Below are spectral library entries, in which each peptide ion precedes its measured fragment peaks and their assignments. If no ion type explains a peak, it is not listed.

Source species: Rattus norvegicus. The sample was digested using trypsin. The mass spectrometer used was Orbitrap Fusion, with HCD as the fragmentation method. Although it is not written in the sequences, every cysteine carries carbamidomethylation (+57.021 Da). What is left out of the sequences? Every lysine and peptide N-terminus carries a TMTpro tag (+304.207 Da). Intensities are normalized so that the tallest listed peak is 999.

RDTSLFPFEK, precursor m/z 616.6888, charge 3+
- 120.081 (641) [imm(F)]
- 217.134 (428) [internal FP-CO]
- 245.128 (277) [internal FP]
- 288.675 (147) [b2++]
- 305.214 (319) [whole tag]
- 382.715 (305) [b4++]
- 412.746 (316) [y4++]
- 439.257 (401) [b5++]
- 451.320 (999) [y1+]
- 512.791 (598) [b6++]
- 561.317 (246) [b7++]
- 562.352 (124) [y2-H2O+]
- 580.362 (730) [y2+]
- 634.851 (129) [b8++]
- 727.431 (620) [y3+]
- 747.395 (233) [b4-NH3+]
- 764.422 (168) [b4+]
- 824.483 (726) [y4+]
- 849.511 (408) [a5+]
- 860.479 (186) [b5-NH3+]
- 877.506 (335) [b5+]
- 971.550 (108) [y5+]
- 996.580 (776) [a6+]
- 1024.574 (502) [b6+]
Match confidence: 0.99

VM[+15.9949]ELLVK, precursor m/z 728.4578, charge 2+
- 305.215 (475) [whole tag]
- 376.288 (394) [a1+]
- 404.283 (412) [b1+]
- 451.320 (907) [y1+]
- 550.389 (307) [y2+]
- 616.362 (137) [b3-CH4SO+]
- 663.473 (190) [y3+]
- 696.460 (999) [prec-CH4SO++]
- 776.557 (110) [y4+]
- 793.446 (125) [b4+]
- 842.531 (230) [b5-CH4SO+]
- 906.529 (125) [b5+]
- 941.600 (195) [b6-CH4SO+]
- 988.636 (129) [y6-CH4SO+]
Match confidence: 0.98

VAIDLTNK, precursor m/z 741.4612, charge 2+
- 305.215 (878) [whole tag]
- 376.288 (381) [a1+]
- 404.283 (777) [b1+]
- 451.320 (999) [y1+]
- 475.320 (525) [b2+]
- 565.363 (334) [y2+]
- 588.404 (211) [b3+]
- 666.411 (195) [y3+]
- 703.431 (503) [b4+]
- 779.495 (228) [y4+]
- 816.516 (206) [b5+]
- 894.522 (225) [y5+]
- 917.564 (120) [b6+]
- 1078.642 (205) [y7+]
Match confidence: 0.99

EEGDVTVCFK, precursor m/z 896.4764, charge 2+
- 305.214 (382) [whole tag]
- 434.257 (784) [b1+]
- 451.320 (643) [y1+]
- 535.304 (112) [a2+]
- 563.299 (311) [b2+]
- 598.388 (343) [y2+]
- 735.347 (999) [b4+]
- 758.418 (874) [y3+]
- 834.415 (404) [b5+]
- 857.486 (215) [y4+]
- 917.452 (276) [b6-H2O+]
- 935.463 (484) [b6+]
- 958.533 (295) [y5+]
- 1016.520 (183) [b7-H2O+]
- 1034.531 (297) [b7+]
- 1057.601 (211) [y6+]
- 1194.560 (208) [b8+]
Match confidence: 0.99